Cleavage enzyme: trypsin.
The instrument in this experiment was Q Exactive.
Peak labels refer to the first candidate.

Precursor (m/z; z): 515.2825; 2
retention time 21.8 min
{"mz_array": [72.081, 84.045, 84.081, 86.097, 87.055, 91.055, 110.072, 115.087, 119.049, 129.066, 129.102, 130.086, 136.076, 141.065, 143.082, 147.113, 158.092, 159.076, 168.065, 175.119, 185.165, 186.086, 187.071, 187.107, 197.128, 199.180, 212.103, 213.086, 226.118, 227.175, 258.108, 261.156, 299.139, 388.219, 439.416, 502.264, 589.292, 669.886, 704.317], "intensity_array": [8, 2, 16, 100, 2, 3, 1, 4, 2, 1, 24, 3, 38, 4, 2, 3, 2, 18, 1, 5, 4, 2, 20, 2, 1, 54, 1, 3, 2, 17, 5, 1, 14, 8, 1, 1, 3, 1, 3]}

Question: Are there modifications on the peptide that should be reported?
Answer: None to report.

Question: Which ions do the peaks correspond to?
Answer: 86.097 imm. L/I, 199.180 a2, 129.102 y1-H2O, 227.175 b2, 84.081 imm. K-NH3, 72.081 imm. V, 388.219 y4, 147.113 y1, 704.317 y7, 130.086 y1-NH3, 589.292 y6, 87.055 imm. N, 212.103 internal NP, 502.264 y5

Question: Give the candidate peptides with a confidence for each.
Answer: ILVDSNPGSK (almost certain)

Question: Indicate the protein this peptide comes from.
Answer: histidine kinase (phoR, A0A0B6APE8), residues 88 to 97.

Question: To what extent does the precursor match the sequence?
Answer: We calculate m/z 515.2824, so the error is +0.2 ppm.

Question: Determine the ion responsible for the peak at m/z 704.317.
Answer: m/z 704.317 = y7; the last 7 residues (DSNPGSK), charge 1+.

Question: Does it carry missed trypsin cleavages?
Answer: Zero.